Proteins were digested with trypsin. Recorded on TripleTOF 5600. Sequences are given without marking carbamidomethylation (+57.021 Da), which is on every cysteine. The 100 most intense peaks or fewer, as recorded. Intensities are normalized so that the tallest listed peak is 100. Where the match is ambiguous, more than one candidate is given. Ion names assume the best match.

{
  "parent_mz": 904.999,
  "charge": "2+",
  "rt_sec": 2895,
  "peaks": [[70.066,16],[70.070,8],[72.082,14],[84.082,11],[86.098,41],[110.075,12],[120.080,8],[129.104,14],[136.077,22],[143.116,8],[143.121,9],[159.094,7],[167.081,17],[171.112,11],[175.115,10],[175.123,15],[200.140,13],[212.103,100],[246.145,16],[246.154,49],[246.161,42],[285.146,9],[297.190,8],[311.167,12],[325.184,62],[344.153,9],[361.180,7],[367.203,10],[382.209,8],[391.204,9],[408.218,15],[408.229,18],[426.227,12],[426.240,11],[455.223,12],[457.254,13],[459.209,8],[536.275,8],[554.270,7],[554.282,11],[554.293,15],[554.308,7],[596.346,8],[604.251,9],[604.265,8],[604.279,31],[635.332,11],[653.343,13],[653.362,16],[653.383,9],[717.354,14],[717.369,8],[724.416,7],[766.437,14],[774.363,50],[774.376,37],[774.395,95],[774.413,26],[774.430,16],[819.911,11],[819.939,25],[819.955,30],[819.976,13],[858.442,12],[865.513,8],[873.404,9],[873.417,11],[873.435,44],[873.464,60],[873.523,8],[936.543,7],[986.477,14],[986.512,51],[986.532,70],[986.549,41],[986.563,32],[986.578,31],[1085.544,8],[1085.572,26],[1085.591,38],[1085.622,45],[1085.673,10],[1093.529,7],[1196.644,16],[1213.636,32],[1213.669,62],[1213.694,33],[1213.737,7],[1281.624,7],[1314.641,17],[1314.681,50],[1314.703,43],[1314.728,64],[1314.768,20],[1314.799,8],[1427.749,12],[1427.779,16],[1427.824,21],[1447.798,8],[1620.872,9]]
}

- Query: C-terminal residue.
  R, that is, arginine.

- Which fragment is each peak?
  y2 = 246.154, y3 = 361.180, y5 = 604.279, y6 = 717.369, y7 = 774.395, y8 = 873.464, y9 = 986.549, y10 = 1085.622, y11 = 1213.669, y12 = 1314.728, y13 = 1427.779, y15(2+) = 819.955, b2 = 171.112, b4 = 382.209, b6 = 596.346, b9 = 936.543, y3-17 = 344.153, y11-17 = 1196.644, y15-18 = 1620.872, a2 = 143.116, int(PNLTQ) = 554.293, int(PNLTQV) = 653.362, immonium P = 70.066, immonium V = 72.082, immonium L/I = 86.098, immonium W = 159.094

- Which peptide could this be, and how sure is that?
  VAPNLTQVLVGLGWDAR
Est. probability: 0.99

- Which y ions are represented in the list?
  y2, y3, y5, y6, y7, y8, y9, y10, y11, y12, y13 and y15.

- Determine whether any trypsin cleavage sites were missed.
  No missed sites.

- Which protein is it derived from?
  TerD family protein (ID875_00350, A0A927GLE0), residues 16 to 32; it is shared, with other genes numbering 2.